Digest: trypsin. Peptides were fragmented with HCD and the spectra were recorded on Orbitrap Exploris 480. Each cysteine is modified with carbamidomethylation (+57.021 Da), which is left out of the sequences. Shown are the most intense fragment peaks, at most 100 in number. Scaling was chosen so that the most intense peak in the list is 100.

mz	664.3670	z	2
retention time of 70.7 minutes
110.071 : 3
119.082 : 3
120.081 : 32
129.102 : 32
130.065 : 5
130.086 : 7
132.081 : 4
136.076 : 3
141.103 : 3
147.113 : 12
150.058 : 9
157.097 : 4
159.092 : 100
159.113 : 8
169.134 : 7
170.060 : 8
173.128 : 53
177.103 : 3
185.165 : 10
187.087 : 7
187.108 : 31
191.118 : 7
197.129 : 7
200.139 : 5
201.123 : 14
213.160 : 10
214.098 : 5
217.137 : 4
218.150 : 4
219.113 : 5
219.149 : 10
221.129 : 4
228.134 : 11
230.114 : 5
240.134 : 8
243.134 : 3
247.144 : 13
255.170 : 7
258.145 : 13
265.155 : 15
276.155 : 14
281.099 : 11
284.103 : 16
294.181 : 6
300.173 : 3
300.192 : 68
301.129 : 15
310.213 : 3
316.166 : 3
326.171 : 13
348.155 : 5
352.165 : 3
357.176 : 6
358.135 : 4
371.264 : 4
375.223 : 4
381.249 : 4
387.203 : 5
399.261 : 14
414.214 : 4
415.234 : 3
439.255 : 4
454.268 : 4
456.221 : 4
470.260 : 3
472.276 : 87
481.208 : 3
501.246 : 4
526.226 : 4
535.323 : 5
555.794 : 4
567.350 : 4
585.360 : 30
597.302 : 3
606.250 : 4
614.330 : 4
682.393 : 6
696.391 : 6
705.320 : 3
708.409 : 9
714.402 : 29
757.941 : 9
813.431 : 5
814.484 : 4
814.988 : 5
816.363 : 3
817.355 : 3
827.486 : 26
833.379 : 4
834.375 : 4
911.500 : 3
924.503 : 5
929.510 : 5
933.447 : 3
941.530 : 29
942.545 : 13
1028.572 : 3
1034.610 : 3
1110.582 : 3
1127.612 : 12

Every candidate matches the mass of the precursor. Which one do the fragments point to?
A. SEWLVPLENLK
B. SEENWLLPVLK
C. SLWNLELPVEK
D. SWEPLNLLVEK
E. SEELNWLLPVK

Option: C; peptide: SLWNLELPVEK.

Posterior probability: 99%
Assigned peaks: 147.113 (y1) | 276.155 (y2) | 375.223 (y3) | 472.276 (y4) | 585.360 (y5) | 714.402 (y6) | 827.486 (y7) | 941.530 (y8) | 1127.612 (y9) | 201.123 (b2) | 387.203 (b3) | 501.246 (b4) | 614.330 (b5) | 129.102 (y1-H2O) | 130.086 (y1-NH3) | 258.145 (y2-H2O) | 454.268 (y4-H2O) | 567.350 (y5-H2O) | 696.391 (y6-H2O) | 924.503 (y8-NH3) | 1110.582 (y9-NH3) | 555.794 (y9-NH3^2+) | 597.302 (b5-NH3) | 173.128 (a2) | 169.134 (int PV-CO) | 197.129 (int PV) | 200.139 (int NL-CO) | 228.134 (int NL) | 243.134 (int LE) | 300.173 (int LW) | 301.129 (int WN) | 310.213 (int LPV) | 326.171 (int PVE) | 357.176 (int NLE) | 414.214 (int LWN) | 439.255 (int ELPV) | 470.260 (int NLEL) | 159.092 (immonium W)